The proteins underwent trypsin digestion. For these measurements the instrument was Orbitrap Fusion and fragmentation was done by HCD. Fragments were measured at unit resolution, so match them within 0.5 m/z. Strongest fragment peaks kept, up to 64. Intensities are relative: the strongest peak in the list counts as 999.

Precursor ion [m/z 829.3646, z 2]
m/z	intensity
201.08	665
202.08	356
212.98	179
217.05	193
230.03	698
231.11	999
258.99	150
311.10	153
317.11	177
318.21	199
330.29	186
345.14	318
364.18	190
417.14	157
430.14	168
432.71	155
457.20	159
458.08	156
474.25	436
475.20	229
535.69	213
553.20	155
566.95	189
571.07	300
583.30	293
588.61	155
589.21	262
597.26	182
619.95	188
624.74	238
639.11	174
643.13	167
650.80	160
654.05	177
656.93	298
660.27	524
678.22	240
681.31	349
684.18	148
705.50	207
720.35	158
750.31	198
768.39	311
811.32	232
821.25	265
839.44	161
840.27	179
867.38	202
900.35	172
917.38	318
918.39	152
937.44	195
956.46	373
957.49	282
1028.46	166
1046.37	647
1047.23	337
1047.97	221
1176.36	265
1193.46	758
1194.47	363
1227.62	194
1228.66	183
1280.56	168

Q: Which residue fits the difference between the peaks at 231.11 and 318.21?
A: Taking the difference yields 87.10, in agreement with serine (S), residue mass 87.03.

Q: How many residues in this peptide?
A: Length: 14 residues.

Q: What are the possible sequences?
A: NDDEDAKEEFFSLV - 99%

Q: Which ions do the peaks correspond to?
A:
- 212.98: b2-NH3
- 230.03: b2
- 231.11: y2
- 317.11: a3
- 318.21: y3
- 345.14: b3
- 457.20: b4-NH3
- 474.25: b4
- 589.21: b5
- 597.26: b10(2+)
- 643.13: b6-NH3
- 660.27: b6
- 900.35: b8-NH3
- 917.38: b8
- 918.39: b8+i
- 1028.46: b9-H2O
- 1046.37: b9
- 1047.23: b9+i
- 1176.36: b10-NH3
- 1193.46: b10
- 1194.47: b10+i

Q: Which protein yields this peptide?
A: Large ribosomal subunit protein eL31z (RPL31A, Q9SLL7), residues 84 to 97 (not unique: other genes encoding it, 5).

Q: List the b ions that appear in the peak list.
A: b2, b3, b4, b5, b6, b8, b9 and b10.

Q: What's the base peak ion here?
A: The peak at m/z 231.11 comes from y2, that is, the last 2 residues (LV), charge 1+.